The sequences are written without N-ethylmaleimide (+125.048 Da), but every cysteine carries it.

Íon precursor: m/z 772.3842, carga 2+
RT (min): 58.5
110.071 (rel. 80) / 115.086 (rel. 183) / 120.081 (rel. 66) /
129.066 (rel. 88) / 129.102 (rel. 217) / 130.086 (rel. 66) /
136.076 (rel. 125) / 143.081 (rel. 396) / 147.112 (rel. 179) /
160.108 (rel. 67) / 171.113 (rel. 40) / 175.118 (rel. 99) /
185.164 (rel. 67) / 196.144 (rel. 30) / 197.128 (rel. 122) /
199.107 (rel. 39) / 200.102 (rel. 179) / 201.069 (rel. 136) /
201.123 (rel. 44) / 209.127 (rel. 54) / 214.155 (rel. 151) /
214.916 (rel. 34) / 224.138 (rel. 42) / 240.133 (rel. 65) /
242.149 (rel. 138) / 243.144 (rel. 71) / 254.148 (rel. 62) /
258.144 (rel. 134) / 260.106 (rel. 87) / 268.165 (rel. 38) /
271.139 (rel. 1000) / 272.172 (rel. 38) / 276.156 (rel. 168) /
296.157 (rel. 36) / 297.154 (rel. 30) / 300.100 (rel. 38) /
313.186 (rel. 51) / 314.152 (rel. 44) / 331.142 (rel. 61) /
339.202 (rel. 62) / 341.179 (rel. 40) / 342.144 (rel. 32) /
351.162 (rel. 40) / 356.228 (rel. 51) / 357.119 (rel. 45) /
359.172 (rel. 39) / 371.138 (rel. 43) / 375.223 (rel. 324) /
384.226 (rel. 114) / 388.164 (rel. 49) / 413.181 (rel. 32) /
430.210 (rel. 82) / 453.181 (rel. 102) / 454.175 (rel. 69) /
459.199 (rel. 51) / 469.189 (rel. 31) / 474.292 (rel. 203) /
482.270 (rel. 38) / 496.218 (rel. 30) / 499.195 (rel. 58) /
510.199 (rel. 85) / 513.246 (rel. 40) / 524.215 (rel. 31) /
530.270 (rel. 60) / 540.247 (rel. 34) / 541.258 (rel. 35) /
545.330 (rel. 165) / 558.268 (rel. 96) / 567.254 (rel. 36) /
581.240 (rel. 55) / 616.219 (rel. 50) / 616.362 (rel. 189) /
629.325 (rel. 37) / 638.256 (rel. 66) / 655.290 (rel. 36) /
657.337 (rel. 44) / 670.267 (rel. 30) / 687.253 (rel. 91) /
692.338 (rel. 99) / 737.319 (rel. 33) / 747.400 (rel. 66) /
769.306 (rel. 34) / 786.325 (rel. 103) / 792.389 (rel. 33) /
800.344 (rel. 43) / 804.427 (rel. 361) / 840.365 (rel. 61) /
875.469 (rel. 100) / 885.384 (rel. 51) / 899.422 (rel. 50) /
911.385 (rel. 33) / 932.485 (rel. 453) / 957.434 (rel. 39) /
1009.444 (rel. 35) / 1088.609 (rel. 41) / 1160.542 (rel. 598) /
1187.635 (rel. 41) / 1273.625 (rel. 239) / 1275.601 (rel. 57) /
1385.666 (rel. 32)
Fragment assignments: 147.112 y1, 276.156 y2, 375.223 y3, 474.292 y4, 545.330 y5, 616.362 y6, 747.400 y7, 804.427 y8, 875.469 y9, 932.485 y10, 1160.542 y11, 1273.625 y12, 143.081 b2, 271.139 b3, 384.226 b4, 129.102 y1-18, 130.086 y1-17, 258.144 y2-18, 692.338 y13-18(2+), 115.086 a2, 243.144 a3, 356.228 a4, 129.066 int GA, 171.113 int AV, 200.102 int AQ, 214.155 int QL-28, 242.149 int QL, 260.106 int AGM, 313.186 int AQL, 331.142 int AGMA, 357.119 int CGA
Match: AAQLCGAGMAAVVEK
Assignment confidence: 0.99
Chemical formula: C65H110N18O21S2; Calculated mass: 1542.7534 Da; Error: +0.3 ppm; Share of listed intensity explained: 63%; Bonds covered: 13 of 14; Source protein: Hexokinase-1 (Hk1, P05708); Residues: 830-844; Neutral mass: 1542.754 Da; Order not shown by the fragments: none

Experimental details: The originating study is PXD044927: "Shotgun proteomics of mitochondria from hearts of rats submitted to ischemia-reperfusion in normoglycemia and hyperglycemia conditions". This one is from Rattus norvegicus. Sample details: material: cardiac mitochondria; treatment: ex vivo ischemia-reperfusion; medium: hyperglycemic Krebs-Henseleit buffer. Enzyme: trypsin. Instrument for these spectra: Q Exactive HF.